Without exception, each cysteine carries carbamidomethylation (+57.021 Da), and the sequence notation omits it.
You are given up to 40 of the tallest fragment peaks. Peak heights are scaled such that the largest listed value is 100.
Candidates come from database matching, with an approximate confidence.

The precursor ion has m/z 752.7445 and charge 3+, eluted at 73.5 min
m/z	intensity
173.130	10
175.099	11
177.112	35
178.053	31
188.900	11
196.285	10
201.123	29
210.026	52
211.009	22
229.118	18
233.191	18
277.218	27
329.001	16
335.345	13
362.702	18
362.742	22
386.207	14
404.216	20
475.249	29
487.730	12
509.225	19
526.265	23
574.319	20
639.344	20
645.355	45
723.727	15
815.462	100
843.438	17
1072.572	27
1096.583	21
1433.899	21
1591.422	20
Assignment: VEPGSNVAIFGLGTVGLAVAEGAK, 0.90
Modifications: none | Precursor error: -2.0 ppm | Matched intensity: 39% | Bonds covered: 6 of 23 | Residues the ladder does not order: V1-E2, P3-V15, G16-L17, E21-K24
Interpreted peaks:
* 201.123 = a2
* 229.118 = b2
* 386.207 = y4-H2O
* 404.216 = y4
* 475.249 = y5
* 526.265 = PGSNVA internal
* 574.319 = y6
* 645.355 = y7
* 815.462 = y9

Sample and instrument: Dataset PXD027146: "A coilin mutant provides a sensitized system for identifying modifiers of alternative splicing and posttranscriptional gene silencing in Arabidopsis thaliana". The biological source of the sample is Arabidopsis thaliana. The peptides result from digestion with trypsin. Acquired on Q Exactive with HCD.